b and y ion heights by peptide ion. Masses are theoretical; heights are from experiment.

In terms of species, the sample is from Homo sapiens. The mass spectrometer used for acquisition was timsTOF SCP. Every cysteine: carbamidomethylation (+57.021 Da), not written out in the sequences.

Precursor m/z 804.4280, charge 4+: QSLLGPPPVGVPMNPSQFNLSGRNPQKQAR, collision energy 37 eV
329.18/77 "b3",
374.21/46 "y3",
499.29/100 "y8 2+",
499.29/48 "b5",
527.80/67 "y9 2+",
571.31/27 "y10 2+",
596.34/69 "b6",
627.85/71 "y11 2+",
684.88/88 "y12 2+",
693.39/51 "b7",
727.42/54 "y6",
758.41/53 "y13 2+",
865.96/61 "y15 2+",
889.51/36 "b9",
914.48/53 "y16 2+",
946.54/32 "b10",
971.50/58 "y17 2+",
1045.60/51 "b11",
1085.55/44 "y19 2+",
1135.08/30 "y20 2+"

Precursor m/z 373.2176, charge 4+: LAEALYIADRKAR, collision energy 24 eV
265.68/43 "y4 2+",
314.17/44 "b3",
358.71/85 "y6 2+",
374.25/27 "y3",
385.21/34 "b4",
415.25/100 "y7 2+",
496.79/62 "y8 2+",
498.29/73 "b5",
530.35/18 "y4",
553.33/61 "y9 2+"

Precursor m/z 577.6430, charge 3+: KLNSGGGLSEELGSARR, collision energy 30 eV
443.26/43 "b4",
459.24/100 "y8 2+",
500.28/96 "b5",
587.81/51 "y11 2+",
593.31/53 "b12 2+",
614.33/89 "b7",
616.32/47 "y12 2+",
644.83/72 "y13 2+",
659.39/20 "y6",
688.35/62 "y14 2+",
745.37/74 "y15 2+",
788.44/52 "y7",
801.91/47 "y16 2+",
814.44/63 "b9",
1375.69/41 "y14"

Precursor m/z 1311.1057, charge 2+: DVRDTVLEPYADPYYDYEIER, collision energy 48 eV
371.20/51 "b3",
417.25/100 "y3",
587.28/44 "b5",
709.35/42 "y5",
928.47/49 "b8",
1247.56/50 "y9"

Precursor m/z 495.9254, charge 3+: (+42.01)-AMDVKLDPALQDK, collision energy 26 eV
336.19/56 "y6 2+",
350.69/72 "b6 2+",
360.12/51 "b3",
408.20/81 "b7 2+",
563.83/71 "y10 2+",
621.34/100 "y11 2+",
686.86/90 "y12 2+",
700.37/53 "b6"

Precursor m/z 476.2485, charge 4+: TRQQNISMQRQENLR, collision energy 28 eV
258.16/13 "b2",
288.20/4 "y2",
386.21/21 "b3",
402.25/26 "y3",
408.23/20 "y6 2+",
472.26/14 "y7 2+",
514.27/9 "b4",
537.78/23 "y8 2+",
581.29/100 "y9 2+",
622.32/4 "b10 2+",
628.32/31 "b5",
637.84/35 "y10 2+",
659.35/27 "y5",
694.86/43 "y11 2+",
741.40/21 "b6"

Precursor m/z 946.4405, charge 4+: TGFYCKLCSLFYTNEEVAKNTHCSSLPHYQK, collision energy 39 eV
275.17/49 "y2",
306.14/48 "b3",
438.23/39 "y3",
469.21/54 "b4",
515.73/84 "b8 2+",
559.24/71 "b9 2+",
575.29/100 "y4",
615.79/87 "b10 2+",
628.80/62 "y10 2+",
629.24/57 "b5",
672.35/54 "y5",
689.32/54 "b11 2+",
736.34/70 "y12 2+",
757.33/38 "b6",
785.43/87 "y6",
800.39/76 "y13 2+",
821.38/70 "b13 2+",
870.42/56 "b7",
885.44/49 "y15 2+",
942.92/48 "b15 2+",
949.96/84 "y16 2+",
1122.03/26 "y19 2+",
1203.56/26 "y20 2+"

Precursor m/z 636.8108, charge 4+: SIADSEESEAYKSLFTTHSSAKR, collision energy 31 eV
272.16/100 "b3",
343.19/66 "y6 2+",
444.24/53 "y8 2+",
461.28/38 "y4",
517.77/96 "y9 2+",
548.32/72 "y5",
574.31/45 "y10 2+",
617.83/40 "y11 2+",
681.88/46 "y12 2+",
685.37/81 "y6",
763.41/37 "y13 2+",
786.42/7 "y7",
798.93/56 "y14 2+",
819.34/17 "b8",
863.45/71 "y15 2+",
887.47/8 "y8",
906.97/24 "y16 2+",
1034.54/7 "y9"

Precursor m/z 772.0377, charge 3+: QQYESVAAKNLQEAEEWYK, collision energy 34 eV
257.12/53 "b2",
310.18/45 "y2",
420.19/44 "b3",
496.26/39 "y3",
541.74/72 "y8 2+",
549.23/39 "b4",
560.28/45 "b10 2+",
598.29/34 "y9 2+",
616.82/14 "b11 2+",
625.30/39 "y4",
636.26/20 "b5",
719.35/42 "y11 2+",
735.33/33 "b6",
754.34/33 "y5",
754.87/63 "y12 2+",
790.39/98 "y13 2+",
825.38/47 "y6",
839.93/37 "y14 2+",
845.41/61 "b15 2+",
883.44/100 "y15 2+",
947.96/50 "y16 2+",
954.42/61 "y7",
1029.49/26 "y17 2+",
1082.48/38 "y8",
1084.50/29 "b18 2+",
1195.56/37 "y9"

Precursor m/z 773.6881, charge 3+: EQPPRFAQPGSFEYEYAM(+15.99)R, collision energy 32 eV
258.11/61 "b2",
278.63/74 "y4 2+",
322.15/41 "y2",
393.19/62 "y3",
424.68/72 "y6 2+",
477.74/56 "b8 2+",
556.25/100 "y4",
562.74/53 "y8 2+",
598.30/74 "b11 2+",
606.26/57 "y9 2+",
608.32/28 "b5",
671.83/59 "b12 2+",
683.29/73 "y11 2+",
685.30/59 "y5",
736.35/45 "b13 2+",
747.32/41 "y12 2+",
826.42/84 "b7",
848.36/56 "y6",
882.40/61 "b15 2+",
954.48/33 "b8",
977.40/63 "y7",
982.95/8 "y16 2+",
999.46/53 "b17 2+",
1031.48/93 "y17 2+",
1108.55/8 "b10",
1124.47/24 "y8",
1268.53/18 "y10"

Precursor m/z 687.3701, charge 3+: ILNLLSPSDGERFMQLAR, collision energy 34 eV
246.16/49 "y2",
341.22/52 "b3",
567.39/65 "b5",
611.80/93 "y10 2+",
703.85/61 "y12 2+",
747.36/100 "y13 2+",
803.90/42 "y14 2+",
860.45/56 "y15 2+",
917.47/40 "y16 2+",
943.50/18 "b17 2+",
974.01/35 "y17 2+"